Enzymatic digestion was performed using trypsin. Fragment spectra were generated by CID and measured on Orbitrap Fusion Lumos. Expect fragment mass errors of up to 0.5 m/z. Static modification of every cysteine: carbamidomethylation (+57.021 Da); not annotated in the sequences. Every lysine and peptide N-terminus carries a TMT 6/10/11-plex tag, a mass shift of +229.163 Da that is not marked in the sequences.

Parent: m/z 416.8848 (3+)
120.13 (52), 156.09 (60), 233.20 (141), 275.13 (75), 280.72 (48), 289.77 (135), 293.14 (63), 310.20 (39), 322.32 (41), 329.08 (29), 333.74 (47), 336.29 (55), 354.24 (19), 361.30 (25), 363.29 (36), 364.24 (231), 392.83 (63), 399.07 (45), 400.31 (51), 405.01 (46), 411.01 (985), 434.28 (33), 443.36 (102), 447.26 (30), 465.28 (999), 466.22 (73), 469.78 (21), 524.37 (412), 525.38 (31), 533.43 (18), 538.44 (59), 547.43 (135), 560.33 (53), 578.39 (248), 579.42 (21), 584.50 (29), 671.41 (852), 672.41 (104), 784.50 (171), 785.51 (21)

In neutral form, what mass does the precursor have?
1247.633 Da, the result of (m/z minus 1.00728) times 3.

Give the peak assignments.
156.09 [y1]; 293.14 [y2]; 364.24 [y3]; 465.28 [y4]; 233.20 [y4^2]; 578.39 [y5]; 289.77 [y5^2]; 363.29 [y6^2]; 361.30 [b1]; 524.37 [b2]; 671.41 [b3]; 784.50 [b4]; 392.83 [b4^2]; 443.36 [b5^2]; 547.43 [b7^2]; 275.13 [y2-H2O]; 447.26 [y4-H2O]; 560.33 [y5-H2O]; 280.72 [y5-H2O^2]; 434.28 [b5-H2O^2]; 469.78 [b6-H2O^2]; 411.01 [precursor-H2O^3]; 120.13 [immonium F]; 466.22 [y4 iso1]; 525.38 [b2 iso1]; 579.42 [y5 iso1]; 672.41 [b3 iso1]; 785.51 [b4 iso1]

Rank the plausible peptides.
MYFLTAHH 0.99

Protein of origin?
Protease 1 (P15636, Achromobacter lyticus), residues 255 to 262.

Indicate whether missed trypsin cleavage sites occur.
The peptide contains none.